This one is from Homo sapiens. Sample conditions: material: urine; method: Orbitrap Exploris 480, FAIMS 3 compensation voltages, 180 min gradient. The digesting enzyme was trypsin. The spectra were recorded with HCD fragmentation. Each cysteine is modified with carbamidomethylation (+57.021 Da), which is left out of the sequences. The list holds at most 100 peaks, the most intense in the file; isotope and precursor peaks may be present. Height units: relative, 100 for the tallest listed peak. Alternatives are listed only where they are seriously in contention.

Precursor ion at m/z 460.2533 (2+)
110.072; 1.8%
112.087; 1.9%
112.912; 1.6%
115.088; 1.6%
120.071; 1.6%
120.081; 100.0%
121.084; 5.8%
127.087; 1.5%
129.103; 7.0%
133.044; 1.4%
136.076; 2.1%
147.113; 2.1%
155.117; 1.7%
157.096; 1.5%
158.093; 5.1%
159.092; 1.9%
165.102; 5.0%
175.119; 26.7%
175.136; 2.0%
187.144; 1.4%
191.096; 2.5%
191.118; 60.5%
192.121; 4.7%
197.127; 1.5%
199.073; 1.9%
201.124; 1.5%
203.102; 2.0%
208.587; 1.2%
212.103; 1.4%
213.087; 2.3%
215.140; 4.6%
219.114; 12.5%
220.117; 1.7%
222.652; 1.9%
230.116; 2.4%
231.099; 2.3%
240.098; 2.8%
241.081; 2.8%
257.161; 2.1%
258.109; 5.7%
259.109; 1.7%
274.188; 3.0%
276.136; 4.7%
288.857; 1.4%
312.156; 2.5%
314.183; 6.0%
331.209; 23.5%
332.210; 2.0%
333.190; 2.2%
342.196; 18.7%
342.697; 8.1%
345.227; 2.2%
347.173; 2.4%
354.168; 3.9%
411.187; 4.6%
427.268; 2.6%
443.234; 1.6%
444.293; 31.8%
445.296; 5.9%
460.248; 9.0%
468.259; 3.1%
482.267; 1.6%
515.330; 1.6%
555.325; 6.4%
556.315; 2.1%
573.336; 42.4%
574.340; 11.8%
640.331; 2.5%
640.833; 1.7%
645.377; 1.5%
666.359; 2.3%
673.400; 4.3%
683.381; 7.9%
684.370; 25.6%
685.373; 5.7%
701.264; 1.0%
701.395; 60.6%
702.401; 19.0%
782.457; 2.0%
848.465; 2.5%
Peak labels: 175.119 -> y1, 274.188 -> y2, 331.209 -> y3, 444.293 -> y4, 222.652 -> y4^2+, 573.336 -> y5, 701.395 -> y6, 848.465 -> y7, 219.114 -> b2, 347.173 -> b3, 158.093 -> y1-17, 257.161 -> y2-17, 314.183 -> y3-17, 427.268 -> y4-17, 555.325 -> y5-18, 556.315 -> y5-17, 683.381 -> y6-18, 684.370 -> y6-17, 342.196 -> y6-18^2+, 191.118 -> a2, 129.103 -> internal GV-28, 157.096 -> internal GV, 230.116 -> internal QE-28, 240.098 -> internal QE-18, 258.109 -> internal QE, 276.136 -> internal FQ, 112.087 -> imm(R-17), 120.081 -> imm(F), 121.084 -> imm(F) M+1, 192.121 -> a2 M+1, 220.117 -> b2 M+1, 332.210 -> y3 M+1, 342.697 -> y6-18^2+ M+1, 445.296 -> y4 M+1, 574.340 -> y5 M+1, 685.373 -> y6-17 M+1, 702.401 -> y6 M+1
Rank 1: AFQELGVR (confidence 99%)
Modifications: none
Molecular formula: C41H66N12O12
Calculated monoisotopic mass: 918.4923 Da
Protein match: FRAS1-related extracellular matrix protein 2 (FREM2, Q5SZK8)
Position in protein: 258-265
Taxon: Homo sapiens
Neutral mass: 918.492 Da
Order not fixed by the main ion series: none